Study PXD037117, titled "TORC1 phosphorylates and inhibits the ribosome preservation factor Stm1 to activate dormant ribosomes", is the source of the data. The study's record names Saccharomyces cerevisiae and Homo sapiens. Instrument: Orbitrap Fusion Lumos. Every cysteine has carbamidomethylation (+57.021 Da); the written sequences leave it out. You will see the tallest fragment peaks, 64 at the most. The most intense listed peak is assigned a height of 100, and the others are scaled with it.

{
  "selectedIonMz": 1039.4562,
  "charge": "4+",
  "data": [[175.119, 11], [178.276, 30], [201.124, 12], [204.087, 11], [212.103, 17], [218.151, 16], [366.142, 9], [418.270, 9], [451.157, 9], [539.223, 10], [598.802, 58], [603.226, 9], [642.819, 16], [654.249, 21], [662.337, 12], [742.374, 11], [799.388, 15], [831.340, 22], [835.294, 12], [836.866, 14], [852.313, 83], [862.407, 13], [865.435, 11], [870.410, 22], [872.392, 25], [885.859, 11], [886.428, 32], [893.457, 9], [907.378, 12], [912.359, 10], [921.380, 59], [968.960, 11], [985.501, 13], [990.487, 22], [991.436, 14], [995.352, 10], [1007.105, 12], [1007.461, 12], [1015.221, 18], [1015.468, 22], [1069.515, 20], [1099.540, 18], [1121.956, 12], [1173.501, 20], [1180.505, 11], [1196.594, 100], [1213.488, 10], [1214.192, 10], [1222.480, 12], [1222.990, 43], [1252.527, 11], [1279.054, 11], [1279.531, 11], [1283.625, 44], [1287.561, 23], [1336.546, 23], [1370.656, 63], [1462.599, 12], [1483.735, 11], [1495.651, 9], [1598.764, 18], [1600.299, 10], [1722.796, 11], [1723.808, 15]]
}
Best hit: unknown